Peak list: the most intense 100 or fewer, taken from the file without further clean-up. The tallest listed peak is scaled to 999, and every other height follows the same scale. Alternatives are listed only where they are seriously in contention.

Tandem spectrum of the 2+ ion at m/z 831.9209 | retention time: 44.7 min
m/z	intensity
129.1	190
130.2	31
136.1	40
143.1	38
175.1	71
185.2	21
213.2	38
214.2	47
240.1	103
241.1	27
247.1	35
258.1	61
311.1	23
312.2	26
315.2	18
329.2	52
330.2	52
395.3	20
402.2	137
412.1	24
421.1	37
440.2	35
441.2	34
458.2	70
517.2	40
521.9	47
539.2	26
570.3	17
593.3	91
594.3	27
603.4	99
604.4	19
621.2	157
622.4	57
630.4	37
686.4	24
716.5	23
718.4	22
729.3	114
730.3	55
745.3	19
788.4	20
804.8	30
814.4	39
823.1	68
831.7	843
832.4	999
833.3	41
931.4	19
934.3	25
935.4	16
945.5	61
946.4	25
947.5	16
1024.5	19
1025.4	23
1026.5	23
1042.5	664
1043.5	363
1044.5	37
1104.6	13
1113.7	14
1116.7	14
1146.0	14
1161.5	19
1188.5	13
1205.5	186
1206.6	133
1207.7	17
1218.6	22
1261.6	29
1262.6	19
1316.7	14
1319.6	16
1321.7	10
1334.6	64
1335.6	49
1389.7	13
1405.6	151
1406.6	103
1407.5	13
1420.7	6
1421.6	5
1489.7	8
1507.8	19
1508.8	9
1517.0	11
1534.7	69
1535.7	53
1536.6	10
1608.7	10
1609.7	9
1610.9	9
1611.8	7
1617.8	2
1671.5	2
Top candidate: KEAEYPTDVLDQVR
ID confidence: 0.99
Formula: C72H115N19O26; Cleavages seen: 12 of 13; Organism: Xenopus laevis; Measured neutral mass: 1661.827 Da
Labelled peaks:
136.1 imm. Y
175.1 y1
240.1 b2-18
258.1 b2
311.1 b3-18
312.2 b3-17
329.2 b3
402.2 y3
440.2 b4-18
458.2 b4
517.2 y4
521.9 y9(2+)
593.3 a5
603.4 y10(2+)
621.2 b5
622.4 b5 iso1
630.4 y5
718.4 b6
729.3 y6
730.3 y6 iso1
823.1 precursor-18(2+)
934.3 b8
935.4 b8 iso1
945.5 y8
946.4 y8 iso1
1024.5 y9-18
1025.4 y9-17
1042.5 y9
1043.5 y9 iso1
1188.5 y10-17
1205.5 y10
1206.6 y10 iso1
1261.6 b11
1262.6 b11 iso1
1316.7 y11-18
1334.6 y11
1335.6 y11 iso1
1389.7 b12
1405.6 y12
1406.6 y12 iso1
1534.7 y13
1535.7 y13 iso1

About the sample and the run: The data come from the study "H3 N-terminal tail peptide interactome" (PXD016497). Organism(s): Xenopus laevis. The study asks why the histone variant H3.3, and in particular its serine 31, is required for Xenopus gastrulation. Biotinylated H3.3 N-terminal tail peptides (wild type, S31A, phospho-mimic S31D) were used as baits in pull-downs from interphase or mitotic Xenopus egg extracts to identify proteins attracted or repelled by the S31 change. Experimental condition: material: egg extract; extract: biotinylated H3.3 N-terminal tail peptide pull-down, streptavidin beads. Protease for the digest: trypsin. Mass spectrometer: Orbitrap Fusion. Fragmentation method: HCD. Fragment masses are of low resolution, good to about 0.5 m/z.